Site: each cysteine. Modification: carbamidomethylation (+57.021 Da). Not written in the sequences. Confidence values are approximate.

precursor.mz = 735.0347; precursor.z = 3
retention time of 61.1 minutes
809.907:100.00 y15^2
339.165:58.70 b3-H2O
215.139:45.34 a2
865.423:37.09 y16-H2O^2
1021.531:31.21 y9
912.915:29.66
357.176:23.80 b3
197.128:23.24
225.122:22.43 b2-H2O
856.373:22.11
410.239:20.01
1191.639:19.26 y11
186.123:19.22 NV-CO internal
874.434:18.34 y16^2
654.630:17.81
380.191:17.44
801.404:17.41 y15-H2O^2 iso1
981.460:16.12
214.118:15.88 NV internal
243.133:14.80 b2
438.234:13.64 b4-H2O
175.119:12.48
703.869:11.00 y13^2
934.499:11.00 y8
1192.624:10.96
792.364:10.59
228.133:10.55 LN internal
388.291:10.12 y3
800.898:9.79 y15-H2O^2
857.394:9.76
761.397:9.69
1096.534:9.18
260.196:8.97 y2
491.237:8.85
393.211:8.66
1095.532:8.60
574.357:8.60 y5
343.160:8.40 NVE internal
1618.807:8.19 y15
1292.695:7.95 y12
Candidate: ELNVEPDNTGLSCSLADKIK
Match confidence: very high, 99%
Mods: only the fixed ones | Formula: C92H155N25O35S | Mass error: -0.7 ppm | Explained intensity: 69% | Bond coverage: 12 of 19 | Measured neutral mass: 2202.082 Da | Residues the ladder does not order: E1-L2, P6-D7, G10-L11, C13-L15, A16-D17, I19-K20

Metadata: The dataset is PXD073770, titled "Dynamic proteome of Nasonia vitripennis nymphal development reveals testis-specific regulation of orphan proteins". Derived from Nasonia vitripennis. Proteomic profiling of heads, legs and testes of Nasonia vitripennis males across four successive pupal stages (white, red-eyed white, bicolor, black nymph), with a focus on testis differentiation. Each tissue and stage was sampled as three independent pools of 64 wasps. Protein digestion was performed with trypsin. The mass spectrometer used for acquisition was Q Exactive HF.